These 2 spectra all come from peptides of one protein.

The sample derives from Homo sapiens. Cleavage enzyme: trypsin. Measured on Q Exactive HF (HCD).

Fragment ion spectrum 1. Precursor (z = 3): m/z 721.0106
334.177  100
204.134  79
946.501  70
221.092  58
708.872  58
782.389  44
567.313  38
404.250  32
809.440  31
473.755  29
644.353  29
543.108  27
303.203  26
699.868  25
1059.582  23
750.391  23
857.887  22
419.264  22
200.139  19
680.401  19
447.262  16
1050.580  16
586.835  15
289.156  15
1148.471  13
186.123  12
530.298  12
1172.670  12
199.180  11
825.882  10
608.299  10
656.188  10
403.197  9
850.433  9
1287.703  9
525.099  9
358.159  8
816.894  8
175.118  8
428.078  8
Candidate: YGIIC[+47.9847]M[+15.9949]EDLIHEIYTVGK, probability 90%
Annotated peaks:
186.123,y2-H2O
204.134,y2
221.092,b2
303.203,y3
334.177,b3
358.159,internal EDL
404.250,y4
419.264,a4
428.078,internal C[+47.9847]M[+15.9949]E
447.262,b4
473.755,y8^2+
530.298,y9^2+
543.108,internal C[+47.9847]M[+15.9949]ED
567.313,y5
586.835,y10^2+
644.353,y11^2+
680.401,y6
699.868,y12-H2O^2+
708.872,y12^2+
750.391,y13-CH4SO^2+
782.389,y13^2+
809.440,y7
857.887,y14^2+
946.501,y8
1059.582,y9
1172.670,y10
1287.703,y11

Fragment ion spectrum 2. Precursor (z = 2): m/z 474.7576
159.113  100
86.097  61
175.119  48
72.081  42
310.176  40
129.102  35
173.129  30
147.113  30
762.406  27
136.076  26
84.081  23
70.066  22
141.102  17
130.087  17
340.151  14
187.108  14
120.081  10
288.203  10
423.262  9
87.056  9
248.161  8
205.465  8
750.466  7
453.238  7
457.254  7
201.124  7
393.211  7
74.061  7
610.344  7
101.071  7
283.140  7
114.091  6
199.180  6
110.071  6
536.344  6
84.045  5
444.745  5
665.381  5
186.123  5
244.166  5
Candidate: SVN[-17.0265]ELIYK, probability 90%
Annotated peaks:
72.081,imm. V
84.045,imm. E-H2O
84.081,imm. K-NH3
86.097,imm. L/I
129.102,y1-H2O
130.087,y1-NH3
136.076,imm. Y
147.113,y1
159.113,a2
187.108,b2
310.176,y2
340.151,internal N[-17.0265]EL
423.262,y3
453.238,internal N[-17.0265]ELI
536.344,y4
665.381,y5
762.406,y6

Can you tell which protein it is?
Large ribosomal subunit protein uL30 (RPL7, P18124).

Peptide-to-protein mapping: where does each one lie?
SVNELIYK (149-156), YGIICMEDLIHEIYTVGK (182-199).

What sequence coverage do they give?
The sequence coverage is 26 of 248 residues, equal to 10%.